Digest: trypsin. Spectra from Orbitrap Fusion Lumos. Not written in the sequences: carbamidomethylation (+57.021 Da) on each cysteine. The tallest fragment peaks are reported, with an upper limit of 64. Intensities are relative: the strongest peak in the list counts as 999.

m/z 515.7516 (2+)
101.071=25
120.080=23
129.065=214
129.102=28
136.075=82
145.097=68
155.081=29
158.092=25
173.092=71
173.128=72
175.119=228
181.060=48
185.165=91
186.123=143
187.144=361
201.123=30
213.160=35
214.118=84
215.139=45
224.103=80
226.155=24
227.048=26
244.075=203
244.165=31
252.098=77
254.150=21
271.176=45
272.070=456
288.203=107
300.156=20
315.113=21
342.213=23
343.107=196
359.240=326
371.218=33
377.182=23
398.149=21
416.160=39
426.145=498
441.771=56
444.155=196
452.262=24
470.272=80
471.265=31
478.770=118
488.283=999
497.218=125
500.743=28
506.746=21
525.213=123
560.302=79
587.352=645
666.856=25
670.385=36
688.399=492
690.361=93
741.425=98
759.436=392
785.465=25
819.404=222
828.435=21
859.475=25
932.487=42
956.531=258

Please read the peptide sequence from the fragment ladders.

Precursor: m/z 515.7516; charge: 2+; neutral mass: 1029.489 Da.

y ladder from the C-terminus, baseline water + proton = 19.018:
y1 175.119: +156.101 = R
y2 288.203: +113.084 = L/I
y3 359.240: +71.037 = A
y4 488.283: +129.043 = E
y5 587.352: +99.069 = V
y6 688.399: +101.047 = T
y7 759.436: +71.037 = A
Subtracting the last y ion from MH+: 271.06 = residues not identified by this step

Stepping through the b ions from the N-terminus, beginning from a proton (1.007):
b? 272.070: +271.063 = residues not identified by this step
b? 343.107: +71.037 = A
b? 444.155: +101.048 = T

What the steps support is [gap 271.063]ATVEALR; they leave the rest open. Each L may be isoleucine.

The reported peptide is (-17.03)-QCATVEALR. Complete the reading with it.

271.063 Da is (-17.03)-QC(+57.02), whose residues add up to 271.063.
Calculated mass 1029.491 Da; observed 1029.489 Da.

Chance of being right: 0.99
Fragment assignments: y1 (175.12), y2 (288.20), y3 (359.24), y4 (488.28), y5 (587.35), y6 (688.40), y7 (759.44), b2 (272.07), b3 (343.11), b4 (444.16), y1-NH3 (158.09), y2-NH3 (271.18), y3-NH3 (342.21), y4-H2O (470.27), y6-H2O (670.39), y7-H2O (741.43), y7-H2O^2 (371.22), b4-H2O (426.15), b5-H2O (525.21), a2 (244.08), a3 (315.11), a4 (416.16), prec-H2O^2 (506.75), internal-AT-CO (145.10), internal-AT-H2O (155.08), internal-AT (173.09), internal-TV-CO (173.13), internal-TV (201.12), internal-VEA (300.16), Imm-Q (101.07)